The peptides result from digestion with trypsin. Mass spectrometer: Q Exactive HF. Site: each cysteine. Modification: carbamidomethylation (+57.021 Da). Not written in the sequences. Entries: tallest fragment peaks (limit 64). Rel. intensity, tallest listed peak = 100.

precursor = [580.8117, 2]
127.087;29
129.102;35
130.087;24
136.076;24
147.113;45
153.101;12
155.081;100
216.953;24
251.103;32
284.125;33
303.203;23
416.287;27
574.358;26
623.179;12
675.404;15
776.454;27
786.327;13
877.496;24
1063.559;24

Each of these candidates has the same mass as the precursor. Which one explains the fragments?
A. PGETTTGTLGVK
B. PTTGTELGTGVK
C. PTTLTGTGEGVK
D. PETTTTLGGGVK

Chosen: A (PGETTTGTLGVK). Count the b and y ions that match: 10 for A, 4 for B, 3 for C and 3 for D.

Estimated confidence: 99%
Identified fragments: y1 +K at 147.11, y3 +GV at 303.20, y4 +L at 416.29, y6 +GT at 574.36, y7 +T at 675.40, y8 +T at 776.45, y9 +T at 877.50, y11 +GE at 1063.56, b2 +PG at 155.08, b3 +E at 284.13, y1-H2O at 129.10, y1-NH3 at 130.09, a2 at 127.09